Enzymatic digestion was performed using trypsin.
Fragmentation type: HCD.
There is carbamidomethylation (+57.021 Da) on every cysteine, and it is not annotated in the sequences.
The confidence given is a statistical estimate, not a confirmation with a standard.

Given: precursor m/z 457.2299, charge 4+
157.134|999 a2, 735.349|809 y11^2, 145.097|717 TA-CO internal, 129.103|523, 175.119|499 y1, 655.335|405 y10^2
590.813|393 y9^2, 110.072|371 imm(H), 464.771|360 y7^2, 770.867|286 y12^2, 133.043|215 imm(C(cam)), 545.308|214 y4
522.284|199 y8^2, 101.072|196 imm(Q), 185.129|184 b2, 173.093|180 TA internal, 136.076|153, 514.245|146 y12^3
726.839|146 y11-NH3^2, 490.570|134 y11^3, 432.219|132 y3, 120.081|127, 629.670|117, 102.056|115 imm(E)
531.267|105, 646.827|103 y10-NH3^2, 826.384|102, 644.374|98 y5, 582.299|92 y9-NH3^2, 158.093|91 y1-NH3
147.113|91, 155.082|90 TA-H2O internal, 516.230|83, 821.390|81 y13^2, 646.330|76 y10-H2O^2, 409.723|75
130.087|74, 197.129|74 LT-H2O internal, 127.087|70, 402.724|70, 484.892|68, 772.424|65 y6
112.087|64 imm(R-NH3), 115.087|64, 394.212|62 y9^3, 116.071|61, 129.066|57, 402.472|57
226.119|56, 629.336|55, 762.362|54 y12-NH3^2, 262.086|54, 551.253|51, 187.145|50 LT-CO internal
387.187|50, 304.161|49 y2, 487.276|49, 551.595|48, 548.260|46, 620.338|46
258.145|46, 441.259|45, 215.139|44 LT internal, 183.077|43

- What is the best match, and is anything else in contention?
  ALTACEHDRQVLQER
Certainty: firm

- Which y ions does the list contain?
  y1, y2, y3, y4, y5, y6, y7, y8, y9, y10, y11, y12 and y13.

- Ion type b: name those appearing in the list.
  b2.

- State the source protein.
  Rootletin (CROCC, Q5TZA2), residues 1755 to 1769.

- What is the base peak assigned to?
  Identity of m/z 157.134: a2 - the first 2 residues (AL), charge 1+, minus CO.